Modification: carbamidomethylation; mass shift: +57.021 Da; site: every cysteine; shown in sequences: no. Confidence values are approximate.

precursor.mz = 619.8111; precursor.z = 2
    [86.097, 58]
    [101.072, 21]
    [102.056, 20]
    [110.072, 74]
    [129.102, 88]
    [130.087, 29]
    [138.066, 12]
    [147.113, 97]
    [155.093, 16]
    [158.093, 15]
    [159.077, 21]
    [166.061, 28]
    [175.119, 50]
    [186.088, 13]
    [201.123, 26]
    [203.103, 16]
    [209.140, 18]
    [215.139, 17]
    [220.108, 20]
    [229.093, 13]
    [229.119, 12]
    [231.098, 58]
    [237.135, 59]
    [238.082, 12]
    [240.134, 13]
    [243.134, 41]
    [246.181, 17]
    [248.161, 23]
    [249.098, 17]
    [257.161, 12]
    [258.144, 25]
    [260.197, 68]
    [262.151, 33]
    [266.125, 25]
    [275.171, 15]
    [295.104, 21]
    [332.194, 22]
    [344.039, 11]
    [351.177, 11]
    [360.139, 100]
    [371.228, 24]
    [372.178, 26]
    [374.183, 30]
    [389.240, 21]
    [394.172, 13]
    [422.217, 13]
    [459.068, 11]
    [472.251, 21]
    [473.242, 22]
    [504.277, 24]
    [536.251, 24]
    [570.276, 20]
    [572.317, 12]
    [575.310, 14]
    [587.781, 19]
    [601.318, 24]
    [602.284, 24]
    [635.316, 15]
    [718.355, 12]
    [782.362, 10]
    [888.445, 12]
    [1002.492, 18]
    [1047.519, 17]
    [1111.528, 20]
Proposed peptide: VHNAGQEDIQK
Confidence: confident
Molecular formula: C51H83N17O19
Calculated mass: 1237.6051 Da
Matched intensity: 38%
Backbone bonds with an ion: 6 of 10
Protein: GRIP domain-containing protein (golg-4, A0A3P6PCP8)
Observed mass: 1237.608 Da
Order not fixed by the main ion series: G5-I9
Explained peaks:
  147.11 y1
  275.17 y2
  888.45 y8
  1002.49 y9
  570.28 y10²⁺
  237.14 b2
  351.18 b3
  422.22 b4
  129.10 y1-H2O
  130.09 y1-NH3
  257.16 y2-H2O
  258.14 y2-NH3
  371.23 y3-NH3
  372.18 y6-NH3²⁺
  209.14 a2
  86.10 Imm-L/I
  101.07 Imm-Q
  102.06 Imm-E
  110.07 Imm-H

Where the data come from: Organisms in this study: Caenorhabditis elegans and Homo sapiens. Cleaved with trypsin. Acquired on Q Exactive HF with HCD.